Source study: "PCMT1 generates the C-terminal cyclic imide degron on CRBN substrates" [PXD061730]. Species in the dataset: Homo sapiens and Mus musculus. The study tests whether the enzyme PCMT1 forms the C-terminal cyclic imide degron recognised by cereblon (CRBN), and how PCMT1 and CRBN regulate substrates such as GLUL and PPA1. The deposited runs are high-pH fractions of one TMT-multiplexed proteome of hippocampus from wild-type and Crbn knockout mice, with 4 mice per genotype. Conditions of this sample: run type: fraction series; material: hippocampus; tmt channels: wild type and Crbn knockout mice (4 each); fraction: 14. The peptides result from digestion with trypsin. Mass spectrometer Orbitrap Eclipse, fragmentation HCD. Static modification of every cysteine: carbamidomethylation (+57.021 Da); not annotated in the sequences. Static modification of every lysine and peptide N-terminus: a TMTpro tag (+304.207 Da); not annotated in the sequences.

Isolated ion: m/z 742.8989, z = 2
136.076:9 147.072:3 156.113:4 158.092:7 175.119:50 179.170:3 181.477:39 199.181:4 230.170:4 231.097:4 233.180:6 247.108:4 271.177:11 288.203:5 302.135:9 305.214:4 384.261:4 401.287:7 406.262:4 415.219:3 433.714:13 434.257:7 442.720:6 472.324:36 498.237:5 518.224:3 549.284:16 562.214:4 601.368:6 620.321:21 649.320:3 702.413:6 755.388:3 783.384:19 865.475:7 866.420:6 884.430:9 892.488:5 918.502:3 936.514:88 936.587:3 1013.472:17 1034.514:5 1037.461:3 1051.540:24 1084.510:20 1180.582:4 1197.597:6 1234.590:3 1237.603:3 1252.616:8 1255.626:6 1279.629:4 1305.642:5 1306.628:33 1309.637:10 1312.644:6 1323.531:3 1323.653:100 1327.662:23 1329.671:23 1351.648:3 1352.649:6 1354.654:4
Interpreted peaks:
ion	m/z
y(1) +R	175.119
y(2) +L	288.203
y(3) +L	401.287
y(4) +A	472.324
y(5) +E	601.368
y(6) +T	702.413
y(7) +Y	865.475
y(8) +A	936.514
y(9) +D	1051.540
b(1) +E	434.257
b(2) +D	549.284
b(3) +A	620.321
b(4) +Y	783.384
b(5) +T	884.430
b(6) +E	1013.472
b(7) +A	1084.510
b(8) +L	1197.597
y(1)-NH3	158.092
y(2)-NH3	271.177
y(3)-NH3	384.261
y(8)-H2O	918.502
y(9)-NH3	1034.514
b(5)-H2O	866.420
a(1)	406.262
a(4)	755.388
internal-TE	231.097
internal-TEA	302.135
internal-TEAL	415.219
Y immonium	136.076
tag ion	305.214
Candidate: EDAYTEALLR
Reliability: 0.99
Alternatives: none
Modifications: only the fixed ones | Elemental formula: C59[13C]7H106N14[15N]2O22 | Error: -0.7 ppm | Matched intensity: 54% | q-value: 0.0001 | Observed mass: 1483.783 Da | Residues whose order the peaks leave open: none